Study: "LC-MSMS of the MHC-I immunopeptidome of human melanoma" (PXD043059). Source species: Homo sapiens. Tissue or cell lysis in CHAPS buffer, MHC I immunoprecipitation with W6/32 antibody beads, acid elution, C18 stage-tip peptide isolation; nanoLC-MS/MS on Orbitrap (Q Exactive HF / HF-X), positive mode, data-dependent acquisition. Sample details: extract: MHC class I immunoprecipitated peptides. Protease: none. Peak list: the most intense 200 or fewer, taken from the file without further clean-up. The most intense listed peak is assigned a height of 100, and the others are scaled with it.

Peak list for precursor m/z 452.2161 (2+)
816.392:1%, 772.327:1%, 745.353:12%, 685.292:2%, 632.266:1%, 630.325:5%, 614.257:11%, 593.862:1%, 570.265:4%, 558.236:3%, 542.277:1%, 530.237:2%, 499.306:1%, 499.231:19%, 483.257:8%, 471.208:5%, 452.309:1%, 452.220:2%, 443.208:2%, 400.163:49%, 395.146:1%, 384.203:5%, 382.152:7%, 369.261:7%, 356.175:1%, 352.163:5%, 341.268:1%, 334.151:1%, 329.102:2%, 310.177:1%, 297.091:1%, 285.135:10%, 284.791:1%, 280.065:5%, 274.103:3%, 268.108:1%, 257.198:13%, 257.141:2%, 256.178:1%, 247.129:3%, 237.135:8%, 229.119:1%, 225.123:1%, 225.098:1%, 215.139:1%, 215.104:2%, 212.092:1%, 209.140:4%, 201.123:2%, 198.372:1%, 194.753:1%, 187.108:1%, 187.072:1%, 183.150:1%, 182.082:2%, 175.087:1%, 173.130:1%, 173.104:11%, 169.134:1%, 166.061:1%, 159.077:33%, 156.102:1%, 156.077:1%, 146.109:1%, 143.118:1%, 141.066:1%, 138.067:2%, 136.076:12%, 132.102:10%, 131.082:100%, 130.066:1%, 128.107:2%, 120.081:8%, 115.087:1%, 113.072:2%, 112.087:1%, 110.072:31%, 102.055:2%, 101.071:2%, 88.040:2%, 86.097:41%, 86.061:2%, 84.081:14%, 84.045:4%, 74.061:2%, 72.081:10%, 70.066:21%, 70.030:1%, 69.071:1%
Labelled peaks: y1 +L at 132.102, y2 +D at 247.129, y4 +HV at 483.257, y5 +F at 630.325, y6 +D at 745.353, y7 +A at 816.392, b2 +SA at 159.077, b3 +D at 274.103, b5 +FH at 558.236, b7 +VD at 772.327, y2-H2O at 229.119, b2-H2O at 141.066, a2 at 131.082, a5 at 530.237, prec-H2O^2+ at 443.208, internal AD at 187.072, internal VD-CO at 187.108, internal HV-CO at 209.140, internal VD at 215.104, internal HV at 237.135, internal FH-CO at 257.141, internal FH at 285.135, internal HVD at 352.163, internal FHV at 384.203, internal DFH at 400.163, internal DFHV at 499.231, immonium V at 72.081, immonium L/I at 86.097, immonium D at 88.040, immonium H at 110.072, immonium F at 120.081
Match: SADFHVDL 99%
PTMs: none | Molecular formula: C40H58N10O14 | Monoisotopic mass: 902.4134 Da | Precursor error: +4.7 ppm | Observed mass: 902.418 Da | Order not shown by the fragments: none